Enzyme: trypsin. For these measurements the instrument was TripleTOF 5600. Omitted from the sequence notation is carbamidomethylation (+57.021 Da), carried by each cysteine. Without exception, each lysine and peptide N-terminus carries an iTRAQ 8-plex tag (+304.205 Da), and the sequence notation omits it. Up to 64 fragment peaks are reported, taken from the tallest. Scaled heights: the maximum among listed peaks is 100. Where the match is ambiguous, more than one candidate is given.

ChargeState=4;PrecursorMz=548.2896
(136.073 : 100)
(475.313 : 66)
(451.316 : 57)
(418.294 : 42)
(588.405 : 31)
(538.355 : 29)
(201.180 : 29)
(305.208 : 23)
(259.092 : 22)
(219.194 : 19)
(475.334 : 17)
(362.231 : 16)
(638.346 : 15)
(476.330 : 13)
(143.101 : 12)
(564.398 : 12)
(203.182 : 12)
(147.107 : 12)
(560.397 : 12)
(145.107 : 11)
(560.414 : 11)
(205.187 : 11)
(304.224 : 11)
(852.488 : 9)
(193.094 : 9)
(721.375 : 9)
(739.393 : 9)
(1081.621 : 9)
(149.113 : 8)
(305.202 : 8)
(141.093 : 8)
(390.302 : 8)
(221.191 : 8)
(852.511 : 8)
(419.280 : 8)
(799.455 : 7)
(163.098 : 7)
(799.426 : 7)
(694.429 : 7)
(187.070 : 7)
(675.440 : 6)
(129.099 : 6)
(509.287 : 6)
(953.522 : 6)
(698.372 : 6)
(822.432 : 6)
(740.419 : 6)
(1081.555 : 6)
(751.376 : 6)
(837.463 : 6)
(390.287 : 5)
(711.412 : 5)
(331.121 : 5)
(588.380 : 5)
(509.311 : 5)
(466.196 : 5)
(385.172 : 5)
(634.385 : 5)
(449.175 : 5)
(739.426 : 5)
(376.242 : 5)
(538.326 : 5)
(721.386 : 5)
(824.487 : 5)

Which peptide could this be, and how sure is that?
LGIYSDAGYFTCSK
Confidence: firm

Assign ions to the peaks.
{"immonium Y": 136.073, "int(DA)": 187.070, "int(SDAG)": 331.121, "a(1)": 390.302, "b(1)": 418.294, "y(1)": 451.316, "b(2)": 475.313, "y(2)": 538.355, "a(3)": 560.414, "b(3)": 588.405, "y(3)": 698.372, "y(4)": 799.426, "b(6)": 953.522}

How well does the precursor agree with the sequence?
Using the theoretical m/z of 548.2895, one obtains an error of +0.2 ppm.

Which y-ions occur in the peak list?
y1, y2, y3 and y4.